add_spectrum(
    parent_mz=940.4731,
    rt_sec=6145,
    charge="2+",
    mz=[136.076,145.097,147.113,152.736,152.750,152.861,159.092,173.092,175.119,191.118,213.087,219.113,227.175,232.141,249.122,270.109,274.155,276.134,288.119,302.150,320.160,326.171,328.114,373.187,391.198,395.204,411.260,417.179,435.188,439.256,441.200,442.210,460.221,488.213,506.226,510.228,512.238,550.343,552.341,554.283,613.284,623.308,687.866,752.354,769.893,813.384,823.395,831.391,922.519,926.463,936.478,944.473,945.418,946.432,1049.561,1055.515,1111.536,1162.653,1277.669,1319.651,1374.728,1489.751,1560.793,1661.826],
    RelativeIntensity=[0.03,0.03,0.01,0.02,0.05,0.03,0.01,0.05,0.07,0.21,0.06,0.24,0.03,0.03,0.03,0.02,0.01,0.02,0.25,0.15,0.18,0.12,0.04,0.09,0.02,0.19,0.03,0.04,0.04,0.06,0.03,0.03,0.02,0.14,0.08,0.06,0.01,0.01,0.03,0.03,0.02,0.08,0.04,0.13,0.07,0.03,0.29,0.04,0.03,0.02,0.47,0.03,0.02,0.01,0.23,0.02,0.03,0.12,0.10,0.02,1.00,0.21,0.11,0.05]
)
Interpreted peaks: Imm-Y (136.076), internal TA-CO (145.097), internal TA (173.092), y1 (175.119), a2 (191.118), internal DP (213.087), b2 (219.113), internal LI (227.175), y2 (232.141), internal FT (249.122), internal TAD-H2O (270.109), internal TAD (288.119), b3-H2O (302.150), b3 (320.160), internal PDL (326.171), internal DPD (328.114), b4-H2O (373.187), b4 (391.198), y3 (395.204), internal FTAD (435.188), internal PDLI (439.256), internal DPDL (441.200), b5-H2O (488.213), b5 (506.226), y4 (510.228), internal PDLIL (552.341), y12^2+ (687.866), y6 (752.354), b8-H2O (813.384), y7 (823.395), b8 (831.391), b9-H2O (926.463), y8 (936.478), b9 (944.473), y9 (1049.561), y10 (1162.653), y11 (1277.669), y12 (1374.728), y13 (1489.751), y14 (1560.793), y15 (1661.826)
Proposed sequence: AFTADPDLILAELDYGR
Reliability: 99%
PTMs: none
Molecular formula: C85H130N20O28
Mass error: -2.5 ppm
Protein match: Transcriptional regulator, MarR family (Pden_2601, A1B594)
Protein positions: 36-52
Protein's organism: Paracoccus denitrificans
Measured neutral mass: 1878.932 Da

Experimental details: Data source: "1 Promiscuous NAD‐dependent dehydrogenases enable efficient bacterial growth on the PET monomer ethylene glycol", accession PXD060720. The sample was prepared from Paracoccus denitrificans SD1. Experimental condition: material: cells. Peptides were generated by digestion with trypsin. The instrument in this experiment was Orbitrap Exploris 480; ions were fragmented by HCD.